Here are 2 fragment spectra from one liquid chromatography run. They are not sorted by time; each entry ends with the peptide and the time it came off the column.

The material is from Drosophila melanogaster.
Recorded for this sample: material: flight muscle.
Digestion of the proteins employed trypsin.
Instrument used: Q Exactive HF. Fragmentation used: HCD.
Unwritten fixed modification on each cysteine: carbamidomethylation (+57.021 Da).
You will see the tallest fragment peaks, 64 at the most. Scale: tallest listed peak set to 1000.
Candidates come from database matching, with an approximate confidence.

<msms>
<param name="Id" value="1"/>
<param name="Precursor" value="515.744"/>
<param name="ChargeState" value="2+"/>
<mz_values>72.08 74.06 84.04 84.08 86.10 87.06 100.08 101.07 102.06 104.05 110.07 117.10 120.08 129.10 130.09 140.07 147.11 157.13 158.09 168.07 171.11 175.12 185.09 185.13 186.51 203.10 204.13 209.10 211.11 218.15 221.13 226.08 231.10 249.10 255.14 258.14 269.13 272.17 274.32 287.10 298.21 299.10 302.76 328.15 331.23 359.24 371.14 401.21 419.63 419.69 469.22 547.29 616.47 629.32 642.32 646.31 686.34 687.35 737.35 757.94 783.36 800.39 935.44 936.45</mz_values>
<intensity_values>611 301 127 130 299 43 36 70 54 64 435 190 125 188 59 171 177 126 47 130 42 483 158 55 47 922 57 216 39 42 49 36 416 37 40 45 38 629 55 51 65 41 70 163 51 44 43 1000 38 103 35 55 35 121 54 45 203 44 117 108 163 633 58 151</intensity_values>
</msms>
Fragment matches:
ion	m/z
y_1 +R	175.12
y_2 +P	272.17
y_3 +E	401.21
y_5 +DI	629.32
y_6 +G	686.34
y_7 +N	800.39
b_2 +TE	231.10
y_1-NH3	158.09
y_2-NH3	255.14
y_7-NH3	783.36
a_1	74.06
a_2	203.10
internal NGD	287.10
imm(E-H2O)	84.04
imm(L/I)	86.10
imm(N)	87.06
imm(E)	102.06
Leading candidate: TENGDIEPR, 99%
Eluted at 26.3 min

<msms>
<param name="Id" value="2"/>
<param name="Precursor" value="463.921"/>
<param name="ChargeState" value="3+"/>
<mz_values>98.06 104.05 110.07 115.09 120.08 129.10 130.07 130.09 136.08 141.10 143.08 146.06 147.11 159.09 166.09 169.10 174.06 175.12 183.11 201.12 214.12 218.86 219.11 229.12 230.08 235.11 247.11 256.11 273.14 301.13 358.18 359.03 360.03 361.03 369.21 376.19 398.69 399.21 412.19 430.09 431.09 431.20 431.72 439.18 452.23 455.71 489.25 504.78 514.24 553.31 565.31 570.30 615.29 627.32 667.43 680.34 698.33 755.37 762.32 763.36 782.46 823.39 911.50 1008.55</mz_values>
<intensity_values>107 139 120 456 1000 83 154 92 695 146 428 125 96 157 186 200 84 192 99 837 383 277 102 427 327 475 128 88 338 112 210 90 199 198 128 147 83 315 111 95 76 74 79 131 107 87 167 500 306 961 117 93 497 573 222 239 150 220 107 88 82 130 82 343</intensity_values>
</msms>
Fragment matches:
ion	m/z
y_1 +K	147.11
y_6	667.43
y_7 +D	782.46
y_8 +E	911.50
y_9 +P	1008.55
y_9++	504.78
y_10++ +P	553.31
b_2 +AA	143.08
b_3 +A	214.12
y_1-H2O	129.10
y_1-NH3	130.09
a_2	115.09
internal PPED	439.18
Leading candidate: AAAAPPEDGPRPLK, 99%
Eluted at 34.2 min